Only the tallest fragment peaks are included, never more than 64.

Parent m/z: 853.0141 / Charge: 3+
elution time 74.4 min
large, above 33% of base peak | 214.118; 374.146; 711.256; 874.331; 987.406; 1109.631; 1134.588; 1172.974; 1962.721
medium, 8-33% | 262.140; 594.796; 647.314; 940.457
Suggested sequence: VNC(+57.02)IQWHQDNDC(+57.02)LYSC(+57.02)SDDK (fairly high)
Backbone bonds with an ion: 6 of 19
Taxon: Mus musculus
Order taken from the database: V1-N2, I4-C12, S15-D18, D19-K20
Annotation: 262.140 (y2) | 711.256 (y6) | 874.331 (y7) | 987.406 (y8) | 214.118 (b2) | 374.146 (b3)

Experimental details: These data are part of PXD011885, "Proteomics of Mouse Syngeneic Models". Sample species: Mus musculus. Sample details: strain: LLCsr; tumor type: lung cancer; extract: membrane-enriched fraction. Digest: trypsin. MS instrument: Q Exactive | fragmentation: HCD.